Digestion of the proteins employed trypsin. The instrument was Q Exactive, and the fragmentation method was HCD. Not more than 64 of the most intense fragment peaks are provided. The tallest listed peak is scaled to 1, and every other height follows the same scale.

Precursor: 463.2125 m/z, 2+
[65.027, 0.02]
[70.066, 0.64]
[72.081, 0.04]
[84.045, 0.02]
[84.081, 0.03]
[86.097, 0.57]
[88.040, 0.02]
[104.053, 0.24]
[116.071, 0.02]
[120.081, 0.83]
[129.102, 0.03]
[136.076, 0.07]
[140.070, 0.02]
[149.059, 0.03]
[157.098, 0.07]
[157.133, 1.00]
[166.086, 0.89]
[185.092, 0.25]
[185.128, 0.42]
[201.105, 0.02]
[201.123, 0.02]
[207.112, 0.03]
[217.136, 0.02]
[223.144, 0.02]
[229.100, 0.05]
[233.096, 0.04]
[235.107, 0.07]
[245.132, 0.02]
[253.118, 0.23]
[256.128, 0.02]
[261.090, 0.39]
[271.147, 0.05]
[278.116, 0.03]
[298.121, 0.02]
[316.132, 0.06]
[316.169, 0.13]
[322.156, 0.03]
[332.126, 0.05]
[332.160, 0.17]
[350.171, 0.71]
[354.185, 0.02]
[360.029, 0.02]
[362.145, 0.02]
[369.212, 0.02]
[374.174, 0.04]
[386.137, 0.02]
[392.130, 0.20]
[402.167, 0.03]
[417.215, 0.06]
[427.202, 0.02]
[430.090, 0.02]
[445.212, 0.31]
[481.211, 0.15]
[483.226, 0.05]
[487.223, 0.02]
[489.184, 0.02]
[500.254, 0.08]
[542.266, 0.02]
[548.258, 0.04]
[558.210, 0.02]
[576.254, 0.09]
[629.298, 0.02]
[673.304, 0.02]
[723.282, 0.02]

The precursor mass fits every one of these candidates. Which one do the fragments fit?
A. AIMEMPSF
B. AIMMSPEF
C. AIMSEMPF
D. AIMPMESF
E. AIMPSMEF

Option: A; peptide: AIMEMPSF. Tally of matched b and y ions: 9 for A, 3 for B, 3 for C, 5 for D and 4 for E.

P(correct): 99%
Ions assigned: 70.066: immonium P, 84.045: immonium E-H2O, 86.097: immonium L/I, 104.053: immonium M, 120.081: immonium F, 157.098: PS-CO internal, 157.133: a2, 166.086: y1, 185.092: PS internal, 185.128: b2, 201.105: MP-CO internal, 217.136: IM-CO internal, 229.100: MP internal, 233.096: ME-CO internal, 235.107: y2-H2O, 245.132: IM internal, 253.118: y2, 261.090: ME internal, 298.121: MPS-H2O internal, 316.132: MPS internal, 316.169: b3, 332.160: y3-H2O, 350.171: y3, 374.174: IME internal, 392.130: MEM internal, 417.215: a4, 427.202: b4-H2O, 445.212: b4, 481.211: y4, 489.184: MEMP internal, 548.258: a5, 576.254: b5, 673.304: b6, 723.282: y6-H2O